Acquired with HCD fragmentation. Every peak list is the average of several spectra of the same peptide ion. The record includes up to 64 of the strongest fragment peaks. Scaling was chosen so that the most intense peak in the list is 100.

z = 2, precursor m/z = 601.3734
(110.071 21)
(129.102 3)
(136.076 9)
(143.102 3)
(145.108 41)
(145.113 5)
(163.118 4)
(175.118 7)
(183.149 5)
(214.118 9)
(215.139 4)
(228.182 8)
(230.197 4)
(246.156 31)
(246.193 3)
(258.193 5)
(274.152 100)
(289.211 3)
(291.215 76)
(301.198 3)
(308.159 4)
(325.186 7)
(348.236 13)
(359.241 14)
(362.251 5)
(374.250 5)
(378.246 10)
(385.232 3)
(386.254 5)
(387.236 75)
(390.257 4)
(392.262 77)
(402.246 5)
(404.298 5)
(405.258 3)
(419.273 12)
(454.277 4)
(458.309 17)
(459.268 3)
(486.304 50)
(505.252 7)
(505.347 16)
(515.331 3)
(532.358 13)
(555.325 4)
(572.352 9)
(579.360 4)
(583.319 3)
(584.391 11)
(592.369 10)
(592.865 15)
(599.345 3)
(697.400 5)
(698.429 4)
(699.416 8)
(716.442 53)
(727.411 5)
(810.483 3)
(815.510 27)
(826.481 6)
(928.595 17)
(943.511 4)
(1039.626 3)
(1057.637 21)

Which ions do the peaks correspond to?
y1 291.215
y2 392.262
y3 505.347
y5 716.442
y6 815.510
y7 928.595
b1 274.152
b2 387.236
b3 486.304
b5 697.400
b6 810.483
y2-H2O 374.250
y4-H2O 584.391
y5-H2O 698.429
y5-NH3 699.416
b4-NH3 583.319
a1 246.156
a2 359.241
a3 458.309
parent-H2O++ 592.369
parent-NH3++ 592.865
int(VN) 214.118
int(LT) 215.139
int(NPL) 325.186
cleaved tag 145.108

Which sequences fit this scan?
[iTRAQ4plex]-EIVNPLTK[iTRAQ4plex]
Estimated confidence: very high

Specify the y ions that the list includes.
y1, y2, y3, y5, y6 and y7.

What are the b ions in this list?
b1, b2, b3, b5 and b6.

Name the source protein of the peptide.
Falcipain-2a (FP2A, Q8I6U4), residues 428 to 435; the same sequence is also encoded elsewhere (other genes: 1).

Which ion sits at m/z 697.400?
The ion b5 accounts for m/z 697.400: the first 5 residues (EIVNP), charge 1+.